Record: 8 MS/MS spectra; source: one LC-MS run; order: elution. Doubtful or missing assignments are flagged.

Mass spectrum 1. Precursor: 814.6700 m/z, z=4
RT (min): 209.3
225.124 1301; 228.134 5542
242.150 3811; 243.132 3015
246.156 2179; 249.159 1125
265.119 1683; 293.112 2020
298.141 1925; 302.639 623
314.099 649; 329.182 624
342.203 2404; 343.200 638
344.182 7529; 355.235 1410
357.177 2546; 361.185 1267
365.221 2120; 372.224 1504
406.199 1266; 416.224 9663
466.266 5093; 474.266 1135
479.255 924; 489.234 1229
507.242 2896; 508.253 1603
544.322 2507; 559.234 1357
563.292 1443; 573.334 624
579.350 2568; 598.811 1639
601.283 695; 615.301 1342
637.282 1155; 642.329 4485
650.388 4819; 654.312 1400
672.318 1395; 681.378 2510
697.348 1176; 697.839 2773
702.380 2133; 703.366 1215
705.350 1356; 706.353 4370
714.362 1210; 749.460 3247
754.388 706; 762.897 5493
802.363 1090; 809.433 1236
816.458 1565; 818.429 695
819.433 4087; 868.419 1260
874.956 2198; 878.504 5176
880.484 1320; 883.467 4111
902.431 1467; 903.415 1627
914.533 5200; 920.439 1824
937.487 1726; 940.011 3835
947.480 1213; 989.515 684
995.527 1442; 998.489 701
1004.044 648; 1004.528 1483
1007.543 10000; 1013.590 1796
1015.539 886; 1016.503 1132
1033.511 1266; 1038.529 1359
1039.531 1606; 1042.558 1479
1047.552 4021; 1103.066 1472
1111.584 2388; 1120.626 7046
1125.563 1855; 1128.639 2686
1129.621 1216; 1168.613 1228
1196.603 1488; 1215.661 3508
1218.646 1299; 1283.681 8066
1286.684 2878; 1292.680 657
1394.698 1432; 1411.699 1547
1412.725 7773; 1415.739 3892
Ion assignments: y4 (416.224), y24-NH3^2 (1283.681), b2 (228.134), y15^2 (762.897), y13^2 (642.329), y14^2 (706.353), y17^2 (883.467), y16^2 (819.433), y20^2 (1047.552), y18^2 (940.011), int LQ (242.150), int LE (243.132), y14-NH3^2 (697.839), b3 (357.177), y6 (681.378), y5 (544.322), y21^2 (1111.584), y17-NH3^2 (874.956), y11 (1125.563), b8 (920.439), y9 (937.487), y12^2 (598.811), b8-NH3 (903.415), y10 iso1 (1039.531), y14 (1411.699), y12 (1196.603), y21-NH3^2 (1103.066), b8-H2O (902.431), y11^2 (563.292), y19-NH3^2 (995.527), y14-NH3 (1394.698), int LQL (355.235), b6-H2O (654.312), b6 (672.318), y10 (1038.529), b5 (559.234), y8 (880.484), int LE-H2O (225.124), y23^2 (1218.646), b9 (1033.511), y7 (809.433), y14-H2O^2 (697.348), b9-NH3 (1016.503), b7-NH3 (802.363), y15-NH3^2 (754.388), y19^2 (1004.044), int TLQ (343.200), a3 (329.182)
Putative peptide: NLEDSLFTLQSQLQLLQSASTGAQHKPSGR selected as M+1 (prob. 80%); NLEDSLFTLQ[Deamidated]SQLQLLQSASTGAQHKPSGR (prob. 10%)
Either deamidation, or the instrument picked a heavier isotope.
Species: Homo sapiens

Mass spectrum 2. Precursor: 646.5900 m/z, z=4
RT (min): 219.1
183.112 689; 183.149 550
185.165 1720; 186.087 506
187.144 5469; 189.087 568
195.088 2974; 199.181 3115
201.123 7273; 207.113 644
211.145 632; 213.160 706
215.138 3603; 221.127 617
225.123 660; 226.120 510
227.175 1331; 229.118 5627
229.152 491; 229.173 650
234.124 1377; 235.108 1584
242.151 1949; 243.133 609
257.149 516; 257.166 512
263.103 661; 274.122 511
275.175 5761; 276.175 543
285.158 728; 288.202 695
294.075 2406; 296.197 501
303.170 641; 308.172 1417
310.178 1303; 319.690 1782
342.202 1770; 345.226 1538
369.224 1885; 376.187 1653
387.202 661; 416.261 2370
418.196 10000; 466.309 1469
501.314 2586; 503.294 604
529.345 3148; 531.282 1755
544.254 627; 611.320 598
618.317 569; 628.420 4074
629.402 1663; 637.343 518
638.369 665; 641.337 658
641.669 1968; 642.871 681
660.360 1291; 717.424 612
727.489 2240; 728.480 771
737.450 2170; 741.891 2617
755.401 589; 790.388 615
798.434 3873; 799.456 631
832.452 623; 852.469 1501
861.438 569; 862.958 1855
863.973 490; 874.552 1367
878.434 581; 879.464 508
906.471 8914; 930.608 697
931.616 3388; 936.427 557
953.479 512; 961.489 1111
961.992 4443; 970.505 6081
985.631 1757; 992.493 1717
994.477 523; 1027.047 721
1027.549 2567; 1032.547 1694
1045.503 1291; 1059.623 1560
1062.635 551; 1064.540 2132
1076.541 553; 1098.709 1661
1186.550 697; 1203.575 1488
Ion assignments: b3 (418.196), y15^2 (906.471), y16^2 (970.505), a2 (275.175), y16-NH3^2 (961.992), y13^2 (798.434), y12^2 (741.891), y4 (501.314), y6 (737.450), y9 (1064.540), y6^2 (369.224), y14^2 (862.958), y5^2 (319.690), int DLI (342.202), b4 (531.282), int FDL (376.187), y7 (852.469), y11^2 (660.360), y16-H2O^2 (961.489), b2-H2O (285.158), y17^2 (1027.047), y2 (288.202), y5 (638.369), b2 (303.170), b6-NH3 (755.401)
Putative peptide: [Acetyl]-LFDLIQSELYVRPDDVHVNIR (prob. 99%)
Share of listed intensity explained: 39%; Backbone bonds with an ion: 15 of 20; Residues whose order the peaks leave open: L1-F2, V11-R12, P13-D14, V18-N19, I20-R21

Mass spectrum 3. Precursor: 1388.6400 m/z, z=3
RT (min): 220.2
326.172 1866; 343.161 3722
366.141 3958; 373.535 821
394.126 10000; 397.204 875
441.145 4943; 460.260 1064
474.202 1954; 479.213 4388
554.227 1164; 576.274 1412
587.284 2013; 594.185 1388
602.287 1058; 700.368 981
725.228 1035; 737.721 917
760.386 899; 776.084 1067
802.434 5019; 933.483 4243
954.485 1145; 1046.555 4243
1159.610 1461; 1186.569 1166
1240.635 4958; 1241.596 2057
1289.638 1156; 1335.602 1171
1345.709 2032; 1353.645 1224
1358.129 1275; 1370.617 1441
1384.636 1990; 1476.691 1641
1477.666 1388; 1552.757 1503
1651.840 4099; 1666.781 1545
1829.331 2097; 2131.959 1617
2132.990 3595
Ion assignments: b3 (394.126), y7 (802.434), y8 (933.483), y9 (1046.555), y33^2 (1829.331), y12 (1345.709), int DIP (326.172), y30^2 (1666.781), int PVEA (397.204)
Putative peptide: YDDIPVEATGSNC[Carbamidomethyl]PPHIEN[Deamidated]FSDIDMGEIIMGNIELTR (prob. 30%); YDDIPVEATGSN[Deamidated]C[Carbamidomethyl]PPHIENFSDIDMGEIIMGNIELTR (prob. 25%); YDDIPVEATGSNC[Carbamidomethyl]PPHIENFSDIDMGEIIMGNIELTR selected as M+1 (prob. 5%)

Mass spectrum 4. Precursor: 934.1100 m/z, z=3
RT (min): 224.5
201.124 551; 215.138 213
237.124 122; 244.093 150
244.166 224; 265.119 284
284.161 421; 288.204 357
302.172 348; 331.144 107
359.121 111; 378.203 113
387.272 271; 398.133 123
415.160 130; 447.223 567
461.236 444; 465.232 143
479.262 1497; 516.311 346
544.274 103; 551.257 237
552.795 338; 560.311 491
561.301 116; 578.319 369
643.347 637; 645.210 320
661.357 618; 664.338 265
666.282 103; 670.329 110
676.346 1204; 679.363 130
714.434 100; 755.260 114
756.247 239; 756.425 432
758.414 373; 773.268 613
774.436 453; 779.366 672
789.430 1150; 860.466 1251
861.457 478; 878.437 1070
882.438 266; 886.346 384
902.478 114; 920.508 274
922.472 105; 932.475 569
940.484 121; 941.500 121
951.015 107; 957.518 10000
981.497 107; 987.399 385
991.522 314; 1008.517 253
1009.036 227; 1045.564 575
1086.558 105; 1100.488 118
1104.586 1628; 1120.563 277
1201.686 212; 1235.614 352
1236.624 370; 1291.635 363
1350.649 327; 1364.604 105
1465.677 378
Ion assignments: y8 (957.518), y9 (1104.586), y8^2 (479.262), y7 (860.466), y5 (676.346), y6 (789.430), b6-H2O (661.357), b4-H2O (447.223), b2 (201.124), b5-H2O (560.311), b7-H2O (774.436), b3-H2O (284.161), y12 (1465.677), y10 iso1 (1236.624), b5 (578.319), y2 (288.204), y10 (1235.614), b3 (302.172), y4 (516.311), y9^2 (552.795), y11 (1350.649), int TY (265.119), b8 (920.508), y3 (387.272), int LT (215.138), int DQ (244.093), b4 (465.232), b6 (679.363), int TY-CO (237.124), y8-NH3 (940.484), int TYL (378.203), int N[Deamidated]DQ (359.121), y9-H2O (1086.558)
Putative peptide: TVTYLTLQGN[Deamidated]DQDDMFPALC[Carbamidomethyl]EVLR (prob. 40%); TVTYLTLQGNDQ[Deamidated]DDMFPALC[Carbamidomethyl]EVLR (prob. 25%); TVTYLTLQGNDQDDMFPALC[Carbamidomethyl]EVLR selected as M+1 (prob. 25%)
Species: Homo sapiens

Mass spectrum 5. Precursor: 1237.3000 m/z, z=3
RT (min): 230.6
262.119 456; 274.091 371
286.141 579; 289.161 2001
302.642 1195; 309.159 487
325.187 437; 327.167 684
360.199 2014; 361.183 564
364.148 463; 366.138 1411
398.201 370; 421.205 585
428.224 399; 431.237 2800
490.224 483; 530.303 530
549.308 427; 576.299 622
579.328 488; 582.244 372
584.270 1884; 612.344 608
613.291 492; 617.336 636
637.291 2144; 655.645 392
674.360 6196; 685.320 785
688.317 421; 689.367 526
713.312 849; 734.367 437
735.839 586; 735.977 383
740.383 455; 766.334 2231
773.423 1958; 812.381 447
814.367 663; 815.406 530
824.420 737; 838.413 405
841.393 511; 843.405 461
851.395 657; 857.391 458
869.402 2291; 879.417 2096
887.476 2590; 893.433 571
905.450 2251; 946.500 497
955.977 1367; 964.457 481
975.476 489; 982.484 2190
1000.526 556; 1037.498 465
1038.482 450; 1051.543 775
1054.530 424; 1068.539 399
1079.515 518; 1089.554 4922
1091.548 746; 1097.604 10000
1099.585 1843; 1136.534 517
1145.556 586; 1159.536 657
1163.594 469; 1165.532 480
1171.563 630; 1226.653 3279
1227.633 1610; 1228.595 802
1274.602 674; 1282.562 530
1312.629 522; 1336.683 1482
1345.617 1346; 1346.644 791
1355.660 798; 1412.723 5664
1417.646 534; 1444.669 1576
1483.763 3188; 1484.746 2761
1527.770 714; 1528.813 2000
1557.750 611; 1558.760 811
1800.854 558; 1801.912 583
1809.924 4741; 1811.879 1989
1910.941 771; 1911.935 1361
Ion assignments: y12 (1097.604), y8 (674.360), y15 (1412.723), y19 (1809.924), y13 (1226.653), y16 (1483.763), y5 (431.237), y10 (887.476), b8 (869.402), y19^2 (905.450), b9 (982.484), y4 (360.199), y3 (289.161), y9 (773.423), int PTQAGE (584.270), y20^2 (955.977), y20 iso1 (1911.935), b12 (1345.617), b6 (713.312), a6 (685.320), y20 (1910.941), int QTP (327.167), b11 (1274.602), b8-H2O (851.395), y7 (617.336), b10 (1145.556), int YTGV (421.205), b3 (286.141), y6 (530.303), int YEA (364.148), int PLN (325.187), y12^2 (549.308), int PTQA (398.201)
Putative peptide: GLDYYTGVIYEAVLLQTPTQAGEEPLNVGSVAAGGR selected as M+1 (prob. 85%)
Share of listed intensity explained: 54%; Backbone bonds with an ion: 21 of 35; Species: Homo sapiens; Residues whose order the peaks leave open: G1-D3, Y4-T6, G7-V8, V13-Q16, P18-Q20, G22-E23, P25-L26, G34-R36

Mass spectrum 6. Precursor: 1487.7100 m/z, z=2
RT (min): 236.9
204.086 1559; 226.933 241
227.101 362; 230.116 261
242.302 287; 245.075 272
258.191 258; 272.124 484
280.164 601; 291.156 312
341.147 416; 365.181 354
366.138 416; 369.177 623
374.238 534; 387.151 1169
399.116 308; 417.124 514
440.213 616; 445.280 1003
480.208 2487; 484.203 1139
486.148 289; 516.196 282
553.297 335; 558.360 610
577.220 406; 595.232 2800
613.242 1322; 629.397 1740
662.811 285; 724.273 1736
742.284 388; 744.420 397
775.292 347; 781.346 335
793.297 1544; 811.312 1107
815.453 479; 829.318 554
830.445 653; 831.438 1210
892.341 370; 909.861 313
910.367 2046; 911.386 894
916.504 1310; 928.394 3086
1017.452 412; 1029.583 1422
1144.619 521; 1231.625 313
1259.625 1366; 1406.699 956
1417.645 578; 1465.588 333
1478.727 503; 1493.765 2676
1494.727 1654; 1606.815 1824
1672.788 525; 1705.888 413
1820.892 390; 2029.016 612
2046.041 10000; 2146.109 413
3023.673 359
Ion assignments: y19 (2046.041), b9 (928.394), b6-H2O (595.232), y14 (1493.765), b5-H2O (480.208), b9-H2O (910.367), y15 (1606.815), y6 (629.397), b7-H2O (724.273), y10 (1029.583), y12 (1259.625), b6 (613.242), y9 (916.504), int VGDD (387.151), int PVGDD (484.203), b8-H2O (811.312), y4 (445.280), y13 (1406.699), int PVGD (369.177), int VPEN (440.213), y19-NH3 (2029.016), y5 (558.360), b8 (829.318), y3 (374.238), y11 (1144.619), int GDDE (417.124), precursor-NH3^2 (1478.727), int VGD (272.124), y8 (815.453), y16 (1705.888), y7 (744.420), b7 (742.284), b2 (227.101), b4-H2O (365.181), int PENVL (553.297), int DE (245.075)
Putative peptide: EPVGDDESVPENVLSFDDLTADALANLK selected as M+1 (prob. 85%)
Share of listed intensity explained: 74%; Backbone bonds with an ion: 19 of 27; Species: Homo sapiens; Residues whose order the peaks leave open: E1-P2, V3-D6, P10-N12, N26-K28

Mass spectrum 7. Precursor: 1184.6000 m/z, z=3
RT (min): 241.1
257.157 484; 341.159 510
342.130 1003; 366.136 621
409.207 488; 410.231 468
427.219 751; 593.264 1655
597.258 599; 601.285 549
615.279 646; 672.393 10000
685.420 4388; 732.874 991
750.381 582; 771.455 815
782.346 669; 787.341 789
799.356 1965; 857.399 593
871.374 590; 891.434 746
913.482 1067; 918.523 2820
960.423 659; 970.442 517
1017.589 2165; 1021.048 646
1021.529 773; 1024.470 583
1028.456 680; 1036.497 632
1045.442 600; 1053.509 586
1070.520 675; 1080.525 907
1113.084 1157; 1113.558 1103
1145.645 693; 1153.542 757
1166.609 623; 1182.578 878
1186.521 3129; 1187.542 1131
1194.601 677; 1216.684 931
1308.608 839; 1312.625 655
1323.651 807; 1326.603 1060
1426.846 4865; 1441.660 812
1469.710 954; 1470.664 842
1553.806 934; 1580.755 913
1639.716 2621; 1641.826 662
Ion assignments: y6 (672.393), y8 (918.523), y9 (1017.589), y21^2 (1113.084), b13 (1326.603), y11 (1216.684), y7 (771.455), int PLES (427.219), y10 (1145.645), y19^2 (1021.048), int PGW (341.159)
Putative peptide: SSPGWSWEAGPLAPSPSSQNTPLAQVFVPLESVK selected as M+1 (prob. 90%)
Share of listed intensity explained: 31%; Backbone bonds with an ion: 8 of 33; Species: Homo sapiens; Residues whose order the peaks leave open: S1-A13, P14-S15, P16-L23, P29-K34

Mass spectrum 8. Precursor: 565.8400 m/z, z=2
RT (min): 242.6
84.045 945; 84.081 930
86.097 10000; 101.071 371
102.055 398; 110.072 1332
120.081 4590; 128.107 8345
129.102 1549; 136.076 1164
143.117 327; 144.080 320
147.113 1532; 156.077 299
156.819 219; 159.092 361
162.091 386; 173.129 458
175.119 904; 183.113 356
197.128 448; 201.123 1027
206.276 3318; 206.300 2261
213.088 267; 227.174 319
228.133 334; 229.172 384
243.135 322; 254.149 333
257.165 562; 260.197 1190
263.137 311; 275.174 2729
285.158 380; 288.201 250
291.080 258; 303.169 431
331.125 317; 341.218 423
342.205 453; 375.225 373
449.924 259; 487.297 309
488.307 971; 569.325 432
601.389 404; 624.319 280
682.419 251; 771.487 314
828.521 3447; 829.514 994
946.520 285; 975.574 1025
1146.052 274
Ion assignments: imm. L/I (86.097), a1 (128.107), imm. F (120.081), y8 (828.521), a2 (275.174), y1-H2O (129.102), y1 (147.113), y2 (260.197), y9 (975.574), y4 (488.307), imm. K-NH3 (84.081), b2 (303.169), int GGLI (341.218), y5 (601.389), b2-H2O (285.158), y3 (375.225), int GGL (228.133), int LI (227.174), y7 (771.487)
Putative peptide: [Acetyl]-LFGGLILDIK (prob. 90%); [Acetyl]-IFGGLILDIK (prob. 5%)
Mass alone cannot separate the I and L versions.
Share of listed intensity explained: 65%; Backbone bonds with an ion: 8 of 9; Residues whose order the peaks leave open: G4-L5

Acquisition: The sample derives from Homo sapiens. Sample conditions: strain: OVISE; material: cultured cells; genotype: ARID1A mutant with tet-inducible wild-type ARID1A; treatment: doxycycline (ARID1A induction); dose: 1 µg/ml; time: 96 h; medium: RPMI 1640 with 10% fetal calf serum. Proteolytic enzyme: trypsin. Fragmentation was carried out by HCD.